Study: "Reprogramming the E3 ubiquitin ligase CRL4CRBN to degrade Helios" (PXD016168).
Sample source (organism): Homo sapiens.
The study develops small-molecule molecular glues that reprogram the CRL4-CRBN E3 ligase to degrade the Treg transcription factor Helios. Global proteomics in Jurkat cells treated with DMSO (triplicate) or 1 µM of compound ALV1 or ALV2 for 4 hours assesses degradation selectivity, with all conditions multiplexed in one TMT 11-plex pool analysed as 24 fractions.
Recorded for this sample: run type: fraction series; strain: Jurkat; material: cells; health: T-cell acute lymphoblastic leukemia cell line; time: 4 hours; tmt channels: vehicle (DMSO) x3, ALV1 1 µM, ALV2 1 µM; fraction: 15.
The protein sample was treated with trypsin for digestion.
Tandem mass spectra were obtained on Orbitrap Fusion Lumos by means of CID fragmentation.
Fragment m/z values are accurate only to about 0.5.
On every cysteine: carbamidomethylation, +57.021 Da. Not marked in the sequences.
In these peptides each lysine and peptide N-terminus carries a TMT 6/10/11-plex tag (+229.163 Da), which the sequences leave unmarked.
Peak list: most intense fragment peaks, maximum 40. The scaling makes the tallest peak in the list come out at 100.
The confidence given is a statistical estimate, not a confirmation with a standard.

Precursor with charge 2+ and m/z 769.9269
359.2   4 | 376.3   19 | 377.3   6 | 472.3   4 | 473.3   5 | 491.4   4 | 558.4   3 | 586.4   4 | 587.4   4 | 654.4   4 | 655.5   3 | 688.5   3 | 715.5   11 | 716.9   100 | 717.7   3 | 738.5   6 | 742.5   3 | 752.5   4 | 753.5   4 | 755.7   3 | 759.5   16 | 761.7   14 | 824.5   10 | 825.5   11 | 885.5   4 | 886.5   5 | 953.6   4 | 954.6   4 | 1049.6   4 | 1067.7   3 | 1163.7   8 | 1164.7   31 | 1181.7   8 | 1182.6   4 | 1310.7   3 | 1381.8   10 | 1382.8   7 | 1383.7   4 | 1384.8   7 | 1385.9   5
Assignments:
376.3: y1 +K
491.4: y2 +D
654.4: y3 +Y
824.5: y5 +GL
953.6: y6 +E
359.2: b1 +E
586.4: b3 +NL
715.5: b4 +E
885.5: b6 +GL
1163.7: b8 +YD
1049.6: y7-NH3
558.4: a3
761.7: prec-NH3^2
377.3: y1 iso1
Leading candidate: ENLEGLYDK (high)
Error: -0.1 ppm
Bond coverage: 6 of 8
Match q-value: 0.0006
Organism: Homo sapiens
Residues whose order the peaks leave open: N2-L3, G5-L6